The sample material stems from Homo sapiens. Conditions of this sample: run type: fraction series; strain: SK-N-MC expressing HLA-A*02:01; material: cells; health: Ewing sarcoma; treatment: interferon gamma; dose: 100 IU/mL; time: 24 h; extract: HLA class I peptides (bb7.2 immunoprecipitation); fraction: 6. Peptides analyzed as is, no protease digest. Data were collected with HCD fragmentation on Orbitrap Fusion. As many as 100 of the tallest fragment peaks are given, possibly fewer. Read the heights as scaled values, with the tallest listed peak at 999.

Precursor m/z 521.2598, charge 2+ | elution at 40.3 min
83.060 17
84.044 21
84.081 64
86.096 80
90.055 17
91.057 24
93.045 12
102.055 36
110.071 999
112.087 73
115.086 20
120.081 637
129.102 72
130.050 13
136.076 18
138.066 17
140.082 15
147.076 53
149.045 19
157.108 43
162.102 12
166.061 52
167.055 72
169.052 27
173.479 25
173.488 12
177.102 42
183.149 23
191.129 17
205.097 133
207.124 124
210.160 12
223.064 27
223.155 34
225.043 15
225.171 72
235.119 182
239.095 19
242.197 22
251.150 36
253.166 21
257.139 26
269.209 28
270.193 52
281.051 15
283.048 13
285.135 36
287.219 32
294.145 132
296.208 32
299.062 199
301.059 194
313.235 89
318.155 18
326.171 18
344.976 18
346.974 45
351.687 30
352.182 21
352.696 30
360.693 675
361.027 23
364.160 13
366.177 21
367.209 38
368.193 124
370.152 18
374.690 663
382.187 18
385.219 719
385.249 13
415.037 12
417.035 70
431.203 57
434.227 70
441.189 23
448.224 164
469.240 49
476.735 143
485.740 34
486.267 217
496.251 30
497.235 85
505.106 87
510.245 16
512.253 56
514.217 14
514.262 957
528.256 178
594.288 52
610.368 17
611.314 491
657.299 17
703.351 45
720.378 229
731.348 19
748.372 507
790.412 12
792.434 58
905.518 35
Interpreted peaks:
  84.044 imm E-H2O
  86.096 imm L/I
  90.055 y(1)
  102.055 imm E
  110.071 imm H
  112.087 imm R-NH3
  120.081 imm F
  147.076 y(2)
  177.102 int FG-CO
  205.097 int FG
  207.124 int PH-CO
  235.119 int PH
  242.197 a(2)
  253.166 b(2)-NH3
  257.139 int HF-CO
  270.193 b(2)
  285.135 int HF
  294.145 y(3)
  364.160 int EPH
  366.177 b(6)-NH3^2
  367.209 b(3)-H2O
  368.193 b(3)-NH3
  374.690 b(6)^2
  382.187 int PHF
  385.219 b(3)
  431.203 y(4)
  448.224 b(7)^2
  476.735 b(8)^2
  486.267 a(4)
  496.251 b(4)-H2O
  497.235 b(4)-NH3
  512.253 parent-H2O^2
  514.262 b(4)
  528.256 y(5)
  594.288 b(5)-NH3
  611.314 b(5)
  657.299 y(6)
  720.378 a(6)
  731.348 b(6)-NH3
  748.372 b(6)
Leading candidate: RLDEPHFGA
Confidence in the match: 0.99
Other possibilities: nothing close
Formula: C46H68N14O14; Calculated mass: 1040.5039 Da; Explained intensity: 72%; Cleavages seen: 7 of 8; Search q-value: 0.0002; From protein: Protein phosphatase 1L (PPM1L, Q5SGD2); Taxon: Homo sapiens; Neutral mass: 1040.505 Da